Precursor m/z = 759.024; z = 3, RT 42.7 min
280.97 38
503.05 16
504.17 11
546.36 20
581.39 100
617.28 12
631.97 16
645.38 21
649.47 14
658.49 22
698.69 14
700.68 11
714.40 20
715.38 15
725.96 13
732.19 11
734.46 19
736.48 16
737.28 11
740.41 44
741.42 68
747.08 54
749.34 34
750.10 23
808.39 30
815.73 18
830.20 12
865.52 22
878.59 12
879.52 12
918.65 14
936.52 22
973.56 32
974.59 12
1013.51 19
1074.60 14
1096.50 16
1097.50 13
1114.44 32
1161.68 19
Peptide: TGAGNTDPLDATPQGAYVNQER - 90%
Modifications: none
Chemical formula: C94H147N29O37
Explained intensity: 47%
Bond coverage: 9 of 21
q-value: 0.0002
Neutral mass: 2274.050 Da
Residues the ladder does not order: T1-D7, L9-A11, P13-Q14, N19-R22
Ions assigned: 546.36 [y4+], 645.38 [y5+ +V], 808.39 [y6+ +Y], 879.52 [y7+ +A], 936.52 [y8+ +G], 1161.68 [y10+ +PQ], 581.39 [y10++], 631.97 [y11++ +T], 830.20 [y15++], 617.28 [b7+], 714.40 [b8+ +P], 1013.51 [b11+ +LDA], 1114.44 [b12+ +T], 734.46 [b16++], 865.52 [b18++ +YV], 658.49 [y12-H2O++], 878.59 [y16-H2O++], 1096.50 [b12-H2O+], 1097.50 [b12-H2O+ isotope]

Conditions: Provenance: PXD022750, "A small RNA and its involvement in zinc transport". Derived from Haloferax volcanii. Sample details: strain: H66; genotype: wild type; material: cells; extract: cytosolic fraction; medium: Hv-Ca medium with uracil; time: exponential phase (OD650 0.6-0.74). Protein cleavage by trypsin. The measurements used LTQ Orbitrap Velos as the mass spectrometer and CID for fragmentation. Low-resolution MS/MS; allow 0.5 m/z on fragment masses.